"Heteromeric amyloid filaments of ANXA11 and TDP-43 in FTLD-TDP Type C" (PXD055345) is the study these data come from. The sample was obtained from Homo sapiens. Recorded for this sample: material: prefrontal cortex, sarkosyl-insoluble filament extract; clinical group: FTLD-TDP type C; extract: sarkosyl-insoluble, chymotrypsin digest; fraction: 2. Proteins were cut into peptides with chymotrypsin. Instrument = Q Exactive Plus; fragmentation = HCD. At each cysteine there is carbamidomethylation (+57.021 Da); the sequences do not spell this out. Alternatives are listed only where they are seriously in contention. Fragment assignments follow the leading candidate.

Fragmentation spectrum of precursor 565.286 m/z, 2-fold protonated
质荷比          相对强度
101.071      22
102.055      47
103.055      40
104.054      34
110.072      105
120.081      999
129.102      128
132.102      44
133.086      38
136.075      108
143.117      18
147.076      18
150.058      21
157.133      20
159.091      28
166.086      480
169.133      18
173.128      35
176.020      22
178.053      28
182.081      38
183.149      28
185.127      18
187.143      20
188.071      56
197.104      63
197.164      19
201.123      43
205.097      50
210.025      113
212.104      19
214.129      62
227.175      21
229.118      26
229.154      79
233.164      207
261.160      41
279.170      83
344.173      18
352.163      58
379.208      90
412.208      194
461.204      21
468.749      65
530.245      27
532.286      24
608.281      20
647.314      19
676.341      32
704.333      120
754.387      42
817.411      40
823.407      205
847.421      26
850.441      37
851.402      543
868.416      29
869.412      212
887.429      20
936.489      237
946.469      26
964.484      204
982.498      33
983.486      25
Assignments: y1 = 166.086; y2 = 279.170; y6 = 754.387; y7 = 869.412; y8 = 982.498; b2 = 261.160; b4 = 532.286; b5 = 647.314; b6 = 704.333; b7 = 851.402; b8 = 964.484; b8-H2O = 946.469; a2 = 233.164; a6 = 676.341; a7 = 823.407; a8 = 936.489; internal ID-CO = 201.123; internal GF = 205.097; internal ID = 229.118; Imm-F = 120.081
Shortlist:
1. FIDRDGFLF, probability 0.50
2. FLDRDGFLF, probability 0.50
Precursor neutral mass: 1128.557 Da